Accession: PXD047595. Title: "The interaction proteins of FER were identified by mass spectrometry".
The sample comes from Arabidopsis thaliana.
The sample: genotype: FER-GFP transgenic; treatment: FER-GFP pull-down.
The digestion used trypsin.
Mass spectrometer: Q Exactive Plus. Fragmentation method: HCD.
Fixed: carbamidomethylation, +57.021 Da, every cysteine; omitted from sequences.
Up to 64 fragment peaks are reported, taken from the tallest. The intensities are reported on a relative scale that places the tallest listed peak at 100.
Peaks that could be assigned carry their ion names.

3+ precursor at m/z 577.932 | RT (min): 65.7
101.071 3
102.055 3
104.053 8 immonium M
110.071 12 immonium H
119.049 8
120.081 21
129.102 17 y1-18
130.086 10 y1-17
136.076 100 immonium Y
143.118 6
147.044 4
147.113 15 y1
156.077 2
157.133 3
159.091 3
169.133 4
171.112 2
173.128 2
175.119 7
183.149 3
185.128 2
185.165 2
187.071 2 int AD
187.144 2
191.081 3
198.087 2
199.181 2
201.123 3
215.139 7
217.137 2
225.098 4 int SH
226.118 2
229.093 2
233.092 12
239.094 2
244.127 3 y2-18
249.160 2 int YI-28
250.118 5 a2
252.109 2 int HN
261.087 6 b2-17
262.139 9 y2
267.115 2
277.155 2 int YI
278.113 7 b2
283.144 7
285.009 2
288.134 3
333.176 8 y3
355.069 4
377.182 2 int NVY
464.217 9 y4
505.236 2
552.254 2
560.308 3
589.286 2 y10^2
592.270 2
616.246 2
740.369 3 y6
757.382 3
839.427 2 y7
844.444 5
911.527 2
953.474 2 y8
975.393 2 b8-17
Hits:
  YNYNSHNVYIMADK (confidence 0.99)
Formula: C77H110N20O24S
Calculated monoisotopic mass: 1730.7723 Da
Intensity explained: 61%
Protein match: Green fluorescent protein (GFP, P42212)
Residues: 143-156
Residues whose order the peaks leave open: Y1-N2, Y3-N4, S5-H6, Y9-I10